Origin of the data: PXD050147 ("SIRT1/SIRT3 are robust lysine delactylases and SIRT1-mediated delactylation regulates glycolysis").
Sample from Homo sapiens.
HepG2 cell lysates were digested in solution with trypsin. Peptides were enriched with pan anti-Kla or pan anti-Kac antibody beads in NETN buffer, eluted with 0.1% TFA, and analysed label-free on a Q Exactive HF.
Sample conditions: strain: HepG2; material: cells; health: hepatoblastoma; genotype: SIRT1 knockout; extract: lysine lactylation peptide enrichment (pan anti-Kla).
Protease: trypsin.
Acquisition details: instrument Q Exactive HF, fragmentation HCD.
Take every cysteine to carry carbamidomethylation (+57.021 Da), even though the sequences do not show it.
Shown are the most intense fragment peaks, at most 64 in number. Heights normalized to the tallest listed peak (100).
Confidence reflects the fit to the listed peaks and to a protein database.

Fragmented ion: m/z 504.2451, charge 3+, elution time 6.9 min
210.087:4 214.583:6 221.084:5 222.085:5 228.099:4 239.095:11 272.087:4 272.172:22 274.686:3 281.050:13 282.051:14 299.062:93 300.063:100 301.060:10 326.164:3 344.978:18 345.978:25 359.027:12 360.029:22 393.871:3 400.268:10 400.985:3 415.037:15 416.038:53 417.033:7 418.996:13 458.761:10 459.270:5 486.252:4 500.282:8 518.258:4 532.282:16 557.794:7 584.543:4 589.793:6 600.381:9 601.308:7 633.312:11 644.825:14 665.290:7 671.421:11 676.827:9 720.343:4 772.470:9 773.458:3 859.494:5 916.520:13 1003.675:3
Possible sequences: {"ASSSDM(ox)GSTAK(lac)KPR": 0.85}
Mods: oxidation on M6 and lactylation on K11
Monoisotopic mass: 1509.7093 Da
Error: +2.7 ppm
Explained intensity: 27%
Cleavages seen: 12 of 13
Protein match: DNA topoisomerase 3-alpha (TOP3A, Q13472)
Measured neutral mass: 1509.713 Da
Residues the ladder does not order: P13-R14
Ions assigned: 228.099 b3-H2O, 272.172 y2, 400.268 y3, 458.761 y8²⁺, 500.282 y9-CH4SO²⁺, 532.282 y9²⁺, 557.794 y10-CH4SO²⁺, 589.793 y10²⁺, 600.381 y4, 601.308 y11-CH4SO²⁺, 633.312 y11²⁺, 644.825 y12-CH4SO²⁺, 671.421 y5, 676.827 y12²⁺, 720.343 y13²⁺, 772.470 y6, 859.494 y7, 916.520 y8